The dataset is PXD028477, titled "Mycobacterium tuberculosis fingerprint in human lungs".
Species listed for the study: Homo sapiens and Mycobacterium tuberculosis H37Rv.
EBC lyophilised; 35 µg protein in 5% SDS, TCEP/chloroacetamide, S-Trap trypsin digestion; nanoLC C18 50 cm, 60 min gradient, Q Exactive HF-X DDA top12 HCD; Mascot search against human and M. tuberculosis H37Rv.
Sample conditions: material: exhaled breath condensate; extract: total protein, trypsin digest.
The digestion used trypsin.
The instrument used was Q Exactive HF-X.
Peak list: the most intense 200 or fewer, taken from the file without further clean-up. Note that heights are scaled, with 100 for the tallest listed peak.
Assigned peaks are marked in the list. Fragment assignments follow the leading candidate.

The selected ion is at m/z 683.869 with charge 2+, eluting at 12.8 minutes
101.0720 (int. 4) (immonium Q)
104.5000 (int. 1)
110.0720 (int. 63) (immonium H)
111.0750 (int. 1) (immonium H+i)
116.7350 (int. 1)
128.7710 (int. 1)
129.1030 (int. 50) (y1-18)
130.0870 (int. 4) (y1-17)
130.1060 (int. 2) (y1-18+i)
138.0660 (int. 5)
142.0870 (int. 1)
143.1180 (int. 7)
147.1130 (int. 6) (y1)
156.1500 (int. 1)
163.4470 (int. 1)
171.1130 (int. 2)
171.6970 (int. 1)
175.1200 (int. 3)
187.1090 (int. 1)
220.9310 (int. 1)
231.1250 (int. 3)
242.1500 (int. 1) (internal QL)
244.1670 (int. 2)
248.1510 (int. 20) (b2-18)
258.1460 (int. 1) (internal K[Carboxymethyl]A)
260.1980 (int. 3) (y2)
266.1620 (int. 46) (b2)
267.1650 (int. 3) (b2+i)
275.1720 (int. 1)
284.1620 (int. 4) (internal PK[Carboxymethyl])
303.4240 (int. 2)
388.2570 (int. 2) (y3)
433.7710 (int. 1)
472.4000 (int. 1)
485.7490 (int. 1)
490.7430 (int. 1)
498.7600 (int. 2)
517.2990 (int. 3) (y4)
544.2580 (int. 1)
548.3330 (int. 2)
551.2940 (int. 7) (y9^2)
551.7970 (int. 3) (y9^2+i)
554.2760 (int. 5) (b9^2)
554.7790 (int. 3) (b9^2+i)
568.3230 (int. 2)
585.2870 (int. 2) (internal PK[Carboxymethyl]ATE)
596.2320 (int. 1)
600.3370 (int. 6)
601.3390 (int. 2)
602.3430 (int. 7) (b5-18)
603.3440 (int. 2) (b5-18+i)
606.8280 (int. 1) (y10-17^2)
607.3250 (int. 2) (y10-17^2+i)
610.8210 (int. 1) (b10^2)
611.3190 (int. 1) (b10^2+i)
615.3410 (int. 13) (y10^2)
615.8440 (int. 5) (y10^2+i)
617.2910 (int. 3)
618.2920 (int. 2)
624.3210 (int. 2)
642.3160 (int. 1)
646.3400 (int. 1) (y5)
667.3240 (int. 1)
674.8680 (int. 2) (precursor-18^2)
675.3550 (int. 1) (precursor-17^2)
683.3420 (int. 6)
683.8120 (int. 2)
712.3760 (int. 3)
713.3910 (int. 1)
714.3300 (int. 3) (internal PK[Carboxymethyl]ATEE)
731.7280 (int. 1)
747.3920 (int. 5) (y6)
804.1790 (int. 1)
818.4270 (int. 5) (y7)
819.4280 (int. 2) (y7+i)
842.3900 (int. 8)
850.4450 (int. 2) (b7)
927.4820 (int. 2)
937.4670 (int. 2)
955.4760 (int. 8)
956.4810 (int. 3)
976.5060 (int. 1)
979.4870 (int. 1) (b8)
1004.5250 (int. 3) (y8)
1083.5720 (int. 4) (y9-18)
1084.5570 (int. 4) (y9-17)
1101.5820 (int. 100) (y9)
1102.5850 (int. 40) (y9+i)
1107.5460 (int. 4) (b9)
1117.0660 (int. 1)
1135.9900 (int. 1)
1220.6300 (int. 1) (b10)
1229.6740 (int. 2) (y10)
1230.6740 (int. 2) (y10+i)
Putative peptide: HKPK[Carboxymethyl]ATEEQLK (moderate, 75%); else something unlisted (very low, 25%)